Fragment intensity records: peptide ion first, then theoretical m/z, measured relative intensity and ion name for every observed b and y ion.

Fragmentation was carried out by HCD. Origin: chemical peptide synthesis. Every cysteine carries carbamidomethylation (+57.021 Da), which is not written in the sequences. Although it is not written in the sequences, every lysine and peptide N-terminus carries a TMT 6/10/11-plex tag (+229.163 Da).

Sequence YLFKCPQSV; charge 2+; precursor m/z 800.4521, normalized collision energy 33
m/z 333.177 (0.03) [y3]
m/z 393.234 (0.67) [b1]
m/z 430.230 (0.22) [y4]
m/z 505.826 (0.26) [b4^2]
m/z 506.318 (0.57) [b2]
m/z 585.841 (0.66) [b5^2]
m/z 590.260 (0.12) [y5]
m/z 634.367 (0.05) [b6^2]
m/z 653.386 (0.25) [b3]
m/z 698.397 (1.00) [b7^2]
m/z 741.913 (0.62) [b8^2]
m/z 947.518 (0.21) [y6]
m/z 1010.644 (0.14) [b4]
m/z 1094.587 (0.24) [y7]
m/z 1170.675 (0.13) [b5]
m/z 1207.671 (0.25) [y8]

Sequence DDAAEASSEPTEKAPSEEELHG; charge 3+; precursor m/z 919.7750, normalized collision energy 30
m/z 213.098 (1.00) [y2]
m/z 326.182 (0.19) [y3]
m/z 345.197 (0.10) [b1]
m/z 455.225 (0.06) [y4]
m/z 460.224 (0.26) [b2]
m/z 531.261 (0.10) [b3]
m/z 584.267 (0.05) [y5]
m/z 602.298 (0.14) [b4]
m/z 663.349 (0.06) [y10^2]
m/z 713.310 (0.02) [y6]
m/z 727.870 (0.01) [y11^2]
m/z 731.341 (0.27) [b5]
m/z 800.342 (0.01) [y7]
m/z 802.378 (0.17) [b6]
m/z 826.920 (0.23) [y13^2]
m/z 889.410 (0.11) [b7]
m/z 891.441 (0.02) [y14^2]
m/z 895.446 (0.56) [b13^2]
m/z 897.395 (0.16) [y8]
m/z 930.965 (0.56) [b14^2]
m/z 934.957 (0.04) [y15^2]
m/z 968.432 (0.06) [y9]
m/z 976.442 (0.07) [b8]
m/z 978.473 (0.04) [y16^2]
m/z 1013.992 (0.05) [y17^2]
m/z 1023.007 (0.04) [b16^2]
m/z 1078.513 (0.04) [y18^2]
m/z 1087.529 (0.14) [b17^2]
m/z 1105.485 (0.30) [b9]
m/z 1149.550 (0.04) [y20^2]
m/z 1152.050 (0.12) [b18^2]
m/z 1207.064 (0.01) [y21^2]
m/z 1216.571 (0.57) [b19^2]
m/z 1273.113 (0.41) [b20^2]
m/z 1325.690 (0.01) [y10]
m/z 1432.628 (0.02) [b12]
m/z 1652.833 (0.02) [y13]

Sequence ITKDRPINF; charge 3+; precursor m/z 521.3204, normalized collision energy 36
m/z 166.086 (0.20) [y1]
m/z 280.129 (0.18) [y2]
m/z 343.254 (0.18) [b1]
m/z 401.284 (0.41) [b3^2]
m/z 444.302 (0.04) [b2]
m/z 458.797 (1.00) [b4^2]
m/z 490.266 (0.10) [y4]
m/z 536.848 (0.20) [b5^2]
m/z 585.374 (0.08) [b6^2]
m/z 610.353 (0.37) [y8^2]
m/z 641.916 (0.06) [b7^2]
m/z 646.367 (0.51) [y5]
m/z 698.937 (0.04) [b8^2]

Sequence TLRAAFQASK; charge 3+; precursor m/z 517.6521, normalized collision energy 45
m/z 300.705 (0.28) [b3^2]
m/z 331.218 (0.35) [b1]
m/z 371.742 (0.08) [b5^2]
m/z 376.276 (1.00) [y1]
m/z 444.302 (0.24) [b2]
m/z 445.276 (0.14) [b6^2]
m/z 463.308 (0.71) [y2]
m/z 509.306 (0.25) [b7^2]
m/z 534.345 (0.62) [y3]
m/z 544.824 (0.08) [b8^2]
m/z 554.327 (0.05) [y8^2]
m/z 588.340 (0.05) [b9^2]
m/z 600.403 (0.05) [b3]
m/z 610.869 (0.04) [y9^2]
m/z 662.403 (0.18) [y4]
m/z 671.440 (0.05) [b4]
m/z 742.477 (0.08) [b5]
m/z 809.472 (0.12) [y5]
m/z 880.509 (0.09) [y6]
m/z 889.546 (0.14) [b6]
m/z 951.546 (0.09) [y7]
m/z 1017.604 (0.09) [b7]

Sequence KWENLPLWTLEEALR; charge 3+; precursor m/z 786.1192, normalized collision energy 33
m/z 175.119 (0.15) [y1]
m/z 288.203 (0.03) [y2]
m/z 294.218 (0.05) [b1^2]
m/z 359.240 (0.10) [y3]
m/z 387.257 (0.04) [b2^2]
m/z 451.779 (0.21) [b3^2]
m/z 488.283 (0.11) [y4]
m/z 508.800 (0.69) [b4^2]
m/z 565.342 (1.00) [b5^2]
m/z 587.428 (0.04) [b1]
m/z 613.869 (0.17) [b6^2]
m/z 617.325 (0.09) [y5]
m/z 670.411 (0.47) [b7^2]
m/z 730.409 (0.13) [y6]
m/z 763.450 (0.14) [b8^2]
m/z 813.974 (0.15) [b9^2]
m/z 831.457 (0.29) [y7]
m/z 870.516 (0.04) [b10^2]
m/z 902.550 (0.02) [b3]
m/z 935.037 (0.08) [b11^2]
m/z 999.559 (0.07) [b12^2]
m/z 1016.593 (0.08) [b4]
m/z 1017.536 (0.29) [y8]
m/z 1035.077 (0.04) [b13^2]
m/z 1091.619 (0.03) [b14^2]
m/z 1129.677 (0.14) [b5]
m/z 1227.673 (0.50) [y10]
m/z 1339.814 (0.02) [b7]
m/z 1340.757 (0.04) [y11]
m/z 1454.800 (0.03) [y12]

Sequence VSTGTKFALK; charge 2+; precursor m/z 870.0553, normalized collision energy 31
m/z 329.239 (0.47) [b1]
m/z 376.276 (1.00) [y1]
m/z 416.271 (0.19) [b2]
m/z 489.360 (0.21) [y2]
m/z 516.826 (0.09) [b6^2]
m/z 517.318 (0.18) [b3]
m/z 560.397 (0.25) [y3]
m/z 574.340 (0.08) [b4]
m/z 611.900 (0.21) [y7^2]
m/z 625.879 (0.16) [b8^2]
m/z 662.424 (0.16) [y8^2]
m/z 675.387 (0.08) [b5]
m/z 682.421 (0.36) [b9^2]
m/z 705.940 (0.42) [y9^2]
m/z 707.465 (0.27) [y4]
m/z 1032.645 (0.24) [b6]
m/z 1064.723 (0.09) [y5]
m/z 1179.714 (0.25) [b7]
m/z 1222.792 (0.24) [y7]
m/z 1250.751 (0.29) [b8]
m/z 1323.840 (0.13) [y8]
m/z 1363.835 (0.37) [b9]
m/z 1410.872 (0.63) [y9]

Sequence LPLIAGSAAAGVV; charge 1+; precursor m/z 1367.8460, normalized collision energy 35
m/z 343.254 (1.00) [b1]
m/z 440.307 (0.20) [b2]
m/z 553.391 (0.63) [b3]
m/z 666.475 (0.44) [b4]
m/z 737.512 (0.23) [b5]
m/z 794.534 (0.14) [b6]
m/z 881.566 (0.19) [b7]
m/z 952.603 (0.14) [b8]
m/z 1023.640 (0.14) [b9]
m/z 1094.677 (0.06) [b10]
m/z 1151.699 (0.06) [b11]
m/z 1250.767 (0.02) [b12]

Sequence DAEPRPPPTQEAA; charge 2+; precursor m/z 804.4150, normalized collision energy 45
m/z 161.092 (0.07) [y2]
m/z 345.197 (0.65) [b1]
m/z 416.234 (0.37) [b2]
m/z 448.245 (0.02) [b6^2]
m/z 496.772 (0.02) [b7^2]
m/z 545.277 (1.00) [b3]
m/z 595.822 (0.03) [b9^2]
m/z 616.294 (0.07) [y6]
m/z 642.330 (0.11) [b4]
m/z 659.851 (0.05) [b10^2]
m/z 713.346 (0.42) [y7]
m/z 724.373 (0.08) [b11^2]
m/z 798.431 (0.05) [b5]
m/z 810.399 (0.35) [y8]
m/z 966.500 (0.01) [y9]
m/z 1063.553 (0.32) [y10]
m/z 1190.637 (0.01) [b9]
m/z 1192.596 (0.04) [y11]
m/z 1263.633 (0.14) [y12]

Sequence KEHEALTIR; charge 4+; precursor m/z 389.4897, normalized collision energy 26
m/z 175.119 (0.13) [y1]
m/z 195.129 (0.02) [y3^2]
m/z 251.671 (0.03) [y4^2]
m/z 285.181 (0.19) [b3^3]
m/z 288.203 (0.11) [y2]
m/z 294.218 (0.01) [b1^2]
m/z 328.196 (0.55) [b4^3]
m/z 351.875 (0.38) [b5^3]
m/z 358.739 (0.28) [b2^2]
m/z 389.251 (0.71) [y3]
m/z 389.569 (0.07) [b6^3]
m/z 420.240 (0.02) [y7^2]
m/z 423.252 (0.01) [b7^3]
m/z 427.268 (1.00) [b3^2]
m/z 491.790 (0.35) [b4^2]
m/z 502.335 (0.39) [y4]
m/z 527.308 (0.34) [b5^2]
m/z 573.372 (0.32) [y5]
m/z 583.850 (0.04) [b6^2]
m/z 634.374 (0.01) [b7^2]
m/z 702.414 (0.06) [y6]

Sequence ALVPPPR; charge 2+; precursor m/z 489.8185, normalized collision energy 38
m/z 175.119 (0.16) [y1]
m/z 272.172 (0.05) [y2]
m/z 301.207 (0.21) [b1]
m/z 369.224 (0.07) [y3]
m/z 414.291 (0.42) [b2]
m/z 466.277 (0.44) [y4]
m/z 513.360 (1.00) [b3]
m/z 565.346 (0.09) [y5]
m/z 610.413 (0.04) [b4]
m/z 678.430 (0.09) [y6]

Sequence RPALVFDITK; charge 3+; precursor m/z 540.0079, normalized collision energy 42
m/z 193.639 (0.04) [b1^2]
m/z 277.684 (0.15) [b3^2]
m/z 334.226 (0.24) [b4^2]
m/z 376.276 (0.75) [y1]
m/z 383.760 (0.18) [b5^2]
m/z 386.271 (0.18) [b1]
m/z 457.295 (0.11) [b6^2]
m/z 477.323 (1.00) [y2]
m/z 514.808 (0.91) [b7^2]
m/z 554.361 (0.08) [b3]
m/z 571.350 (0.03) [b8^2]
m/z 590.407 (0.41) [y3]
m/z 667.445 (0.19) [b4]
m/z 705.434 (0.31) [y4]
m/z 766.514 (0.13) [b5]
m/z 852.503 (0.15) [y5]
m/z 913.582 (0.03) [b6]
m/z 951.571 (0.03) [y6]
m/z 1028.609 (0.20) [b7]

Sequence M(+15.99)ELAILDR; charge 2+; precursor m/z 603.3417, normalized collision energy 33
m/z 175.119 (1.00) [y1]
m/z 290.146 (0.03) [y2]
m/z 377.206 (0.04) [b1]
m/z 403.230 (0.03) [y3]
m/z 506.248 (0.05) [b2]
m/z 516.314 (0.03) [y4]
m/z 587.351 (0.05) [y5]
m/z 619.332 (0.05) [b3]
m/z 690.369 (0.12) [b4]
m/z 700.435 (0.09) [y6]
m/z 803.453 (0.10) [b5]
m/z 829.478 (0.10) [y7]
m/z 916.538 (0.04) [b6]
m/z 1031.564 (0.11) [b7]

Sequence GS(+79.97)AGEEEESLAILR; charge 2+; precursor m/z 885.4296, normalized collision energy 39
m/z 175.119 (1.00) [y1]
m/z 287.192 (0.36) [b1]
m/z 288.203 (0.12) [y2]
m/z 401.245 (0.04) [y7^2]
m/z 401.287 (0.09) [y3]
m/z 454.190 (0.04) [b2]
m/z 472.324 (0.10) [y4]
m/z 582.249 (0.03) [b4]
m/z 585.408 (0.06) [y5]
m/z 672.440 (0.24) [y6]
m/z 711.291 (0.06) [b5]
m/z 801.483 (0.14) [y7]
m/z 840.334 (0.07) [b6]
m/z 930.525 (0.12) [y8]
m/z 969.376 (0.04) [b7]
m/z 1059.568 (0.11) [y9]
m/z 1245.632 (0.08) [y11]
m/z 1316.669 (0.16) [y12]

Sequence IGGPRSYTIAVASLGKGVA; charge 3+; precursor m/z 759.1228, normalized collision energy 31
m/z 343.254 (0.12) [b1]
m/z 355.729 (0.05) [b5^2]
m/z 387.258 (0.07) [y6^2]
m/z 399.245 (0.03) [b6^2]
m/z 400.276 (0.01) [b2]
m/z 430.774 (0.05) [y7^2]
m/z 457.297 (0.03) [b3]
m/z 466.292 (0.03) [y8^2]
m/z 480.777 (0.01) [b7^2]
m/z 531.301 (0.11) [b8^2]
m/z 587.843 (0.25) [b9^2]
m/z 603.403 (0.14) [y4]
m/z 623.361 (0.86) [b10^2]
m/z 660.424 (0.87) [y5]
m/z 672.896 (1.00) [b11^2]
m/z 708.414 (0.99) [b12^2]
m/z 751.930 (0.72) [b13^2]
m/z 773.508 (0.24) [y6]
m/z 808.472 (0.18) [b14^2]
m/z 836.983 (0.11) [b15^2]
m/z 860.540 (0.41) [y7]
m/z 931.577 (0.36) [y8]
m/z 938.546 (0.01) [y17^2]
m/z 967.057 (0.13) [y18^2]
m/z 1015.612 (0.05) [b16^2]
m/z 1030.646 (0.11) [y9]
m/z 1044.123 (0.03) [b17^2]
m/z 1101.683 (0.07) [y10]
m/z 1174.678 (0.03) [b9]
m/z 1245.715 (0.05) [b10]
m/z 1344.784 (0.04) [b11]
m/z 1415.821 (0.04) [b12]
m/z 1502.853 (0.01) [b13]